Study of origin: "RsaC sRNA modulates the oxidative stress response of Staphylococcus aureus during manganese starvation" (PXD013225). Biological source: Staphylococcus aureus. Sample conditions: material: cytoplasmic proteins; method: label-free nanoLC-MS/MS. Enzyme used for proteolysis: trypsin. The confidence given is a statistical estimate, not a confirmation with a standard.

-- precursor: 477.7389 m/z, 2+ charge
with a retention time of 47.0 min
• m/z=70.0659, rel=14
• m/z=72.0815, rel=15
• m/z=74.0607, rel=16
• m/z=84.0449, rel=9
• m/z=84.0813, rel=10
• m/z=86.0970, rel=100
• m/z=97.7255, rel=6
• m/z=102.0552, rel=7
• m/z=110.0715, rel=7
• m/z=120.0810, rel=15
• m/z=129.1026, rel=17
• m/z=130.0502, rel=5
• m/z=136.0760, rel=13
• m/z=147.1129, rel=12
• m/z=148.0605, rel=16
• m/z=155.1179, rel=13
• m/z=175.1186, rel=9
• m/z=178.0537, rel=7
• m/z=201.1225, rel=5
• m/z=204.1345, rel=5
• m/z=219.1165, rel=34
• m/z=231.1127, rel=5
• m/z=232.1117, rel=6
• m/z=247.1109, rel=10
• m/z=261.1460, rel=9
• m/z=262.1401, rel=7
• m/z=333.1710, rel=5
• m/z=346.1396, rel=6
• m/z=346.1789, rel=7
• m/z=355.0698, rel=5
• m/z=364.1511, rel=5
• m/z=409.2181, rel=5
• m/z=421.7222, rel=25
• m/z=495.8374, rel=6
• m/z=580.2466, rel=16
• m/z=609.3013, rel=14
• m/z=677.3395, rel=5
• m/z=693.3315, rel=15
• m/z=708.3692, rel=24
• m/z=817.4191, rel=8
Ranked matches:
#1 M[+15.9949]VVAEAYR | 0.98
Molecular formula: C41H67N11O13S; Precursor mass error: -0.8 ppm; Organism: Staphylococcus aureus
Peak annotations:
• m/z=70.0659, rel=14, ion=?
• m/z=72.0815, rel=15, ion=imm V
• m/z=74.0607, rel=16, ion=?
• m/z=84.0449, rel=9, ion=imm E-H2O
• m/z=84.0813, rel=10, ion=?
• m/z=86.0970, rel=100, ion=?
• m/z=97.7255, rel=6, ion=?
• m/z=102.0552, rel=7, ion=imm E
• m/z=110.0715, rel=7, ion=?
• m/z=120.0810, rel=15, ion=?
• m/z=129.1026, rel=17, ion=?
• m/z=130.0502, rel=5, ion=?
• m/z=136.0760, rel=13, ion=imm Y
• m/z=147.1129, rel=12, ion=?
• m/z=148.0605, rel=16, ion=?
• m/z=155.1179, rel=13, ion=?
• m/z=175.1186, rel=9, ion=y1
• m/z=178.0537, rel=7, ion=?
• m/z=201.1225, rel=5, ion=?
• m/z=204.1345, rel=5, ion=?
• m/z=219.1165, rel=34, ion=a2
• m/z=231.1127, rel=5, ion=?
• m/z=232.1117, rel=6, ion=?
• m/z=247.1109, rel=10, ion=b2
• m/z=261.1460, rel=9, ion=?
• m/z=262.1401, rel=7, ion=?
• m/z=333.1710, rel=5, ion=?
• m/z=346.1396, rel=6, ion=internal EAY-H2O
• m/z=346.1789, rel=7, ion=b3
• m/z=355.0698, rel=5, ion=?
• m/z=364.1511, rel=5, ion=internal EAY
• m/z=409.2181, rel=5, ion=y3
• m/z=421.7222, rel=25, ion=?
• m/z=495.8374, rel=6, ion=?
• m/z=580.2466, rel=16, ion=?
• m/z=609.3013, rel=14, ion=y5
• m/z=677.3395, rel=5, ion=?
• m/z=693.3315, rel=15, ion=?
• m/z=708.3692, rel=24, ion=y6
• m/z=817.4191, rel=8, ion=?